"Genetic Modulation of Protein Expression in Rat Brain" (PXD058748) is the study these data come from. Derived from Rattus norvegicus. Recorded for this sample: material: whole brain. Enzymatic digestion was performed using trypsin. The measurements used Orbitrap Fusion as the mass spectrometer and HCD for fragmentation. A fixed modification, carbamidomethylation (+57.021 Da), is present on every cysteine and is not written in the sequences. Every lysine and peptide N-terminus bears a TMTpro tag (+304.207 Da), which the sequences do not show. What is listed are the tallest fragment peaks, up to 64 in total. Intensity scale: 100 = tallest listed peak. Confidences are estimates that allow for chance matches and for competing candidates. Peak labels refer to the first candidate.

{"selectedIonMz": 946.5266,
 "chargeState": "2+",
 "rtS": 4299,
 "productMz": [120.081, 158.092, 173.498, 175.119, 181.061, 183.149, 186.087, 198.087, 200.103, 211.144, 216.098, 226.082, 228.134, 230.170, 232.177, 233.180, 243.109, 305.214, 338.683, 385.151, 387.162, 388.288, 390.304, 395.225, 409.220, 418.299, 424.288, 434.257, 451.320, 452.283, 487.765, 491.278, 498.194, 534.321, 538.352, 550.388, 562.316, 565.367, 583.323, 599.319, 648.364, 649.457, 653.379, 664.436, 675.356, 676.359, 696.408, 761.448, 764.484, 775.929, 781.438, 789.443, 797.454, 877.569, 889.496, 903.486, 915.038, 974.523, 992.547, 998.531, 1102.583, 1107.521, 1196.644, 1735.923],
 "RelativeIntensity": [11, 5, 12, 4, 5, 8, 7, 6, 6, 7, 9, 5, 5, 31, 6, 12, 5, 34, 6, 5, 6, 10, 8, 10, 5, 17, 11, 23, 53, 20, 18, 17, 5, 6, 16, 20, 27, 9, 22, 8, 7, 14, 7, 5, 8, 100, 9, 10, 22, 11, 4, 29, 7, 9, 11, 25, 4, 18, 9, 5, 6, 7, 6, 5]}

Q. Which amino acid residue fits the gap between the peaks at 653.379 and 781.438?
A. A residue mass of 128.059, that of glutamine (Q), matches the observed gap of 128.059.

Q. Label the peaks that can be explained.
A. 451.32 y1 +K | 538.35 y2 +S | 653.38 y3 +D | 781.44 y4 +Q | 491.28 y6(2+) +SL | 1196.64 y9 +TGG | 452.28 b1 +F | 583.32 b2 +M | 696.41 b3 +I | 797.45 b4 +T | 998.53 b7 +GGS | 424.29 a1 | 198.09 TGG-H2O internal | 216.10 TGG internal | 120.08 F immonium | 305.21 whole tag

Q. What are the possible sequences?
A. FMITGGSLQDSK (confident)

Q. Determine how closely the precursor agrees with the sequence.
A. Referenced to the computed m/z of 946.5258, the error is +0.9 ppm.

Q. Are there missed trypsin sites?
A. There are none.

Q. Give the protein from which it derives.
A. Deoxyribonuclease TATDN1 (Tatdn1, A0A8I6AHP3), residues 47 to 58 (shared; other genes: 1).